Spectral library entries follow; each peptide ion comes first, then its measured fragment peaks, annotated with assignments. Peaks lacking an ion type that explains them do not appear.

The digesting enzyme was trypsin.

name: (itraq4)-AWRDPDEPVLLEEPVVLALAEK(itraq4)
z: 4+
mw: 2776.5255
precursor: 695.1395
peak_mz: [84.04, 86.10, 102.05, 157.13, 169.13, 185.13, 185.16, 197.13, 213.16, 215.14, 227.17, 241.08, 243.13, 259.09, 291.22, 296.20, 356.15, 372.18, 402.25, 420.26, 443.22, 491.29, 507.74, 556.27, 604.38, 605.80, 662.34, 673.35, 675.41, 718.89, 783.41, 788.49, 847.93, 885.43, 887.57, 896.45]
int: [13, 100, 32, 6, 34, 12, 6, 35, 12, 3, 4, 5, 14, 12, 62, 11, 4, 6, 18, 42, 5, 71, 6, 21, 56, 53, 84, 13, 36, 42, 41, 15, 63, 5, 6, 5]
ann: ["imm(E-H2O)", "imm(L/I)", "imm(E)", "internal LA-CO", "internal PV-CO", "internal LA", "internal VL-CO", "internal PV", "internal VL", "internal LE-CO", "internal LL", "internal EE-H2O", "internal LE", "internal EE", "y1", "internal PVV", "internal EEP", "internal LEE", "y2-H2O", "y2", "b6 2+", "y3", "b7 2+", "b8 2+", "y4", "b9 2+", "b10 2+", "b4", "y5", "b11 2+", "b12 2+", "y6", "b13 2+", "b6", "y7", "b14 2+"]
Confidence in the match: confident

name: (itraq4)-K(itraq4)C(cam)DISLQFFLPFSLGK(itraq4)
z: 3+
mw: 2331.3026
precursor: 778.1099
peak_mz: [84.04, 86.10, 101.07, 120.08, 217.13, 245.13, 276.14, 291.22, 314.15, 332.16, 346.69, 348.24, 387.73, 396.74, 403.23, 423.20, 437.74, 446.74, 461.32, 494.28, 503.29, 548.35, 567.31, 640.85, 692.36, 695.42, 792.47, 892.48, 905.55, 1052.63]
int: [12, 28, 15, 49, 16, 5, 4, 18, 3, 6, 24, 41, 5, 12, 5, 3, 13, 29, 20, 16, 15, 34, 100, 27, 16, 20, 75, 5, 4, 4]
ann: ["imm(Q-NH3)", "imm(L/I)", "imm(Q)", "imm(F)", "internal PF-CO", "internal PF", "internal QF", "y1", "internal PFS-H2O", "internal PFS", "b3 2+", "y2", "y6-H2O 2+", "y6 2+", "b4 2+", "internal QFF", "b5-H2O 2+", "b5 2+", "y3", "b6-H2O 2+", "b6 2+", "y4", "b7 2+", "b8 2+", "b3", "y5", "y6", "b5", "y7", "y8"]
Confidence in the match: confident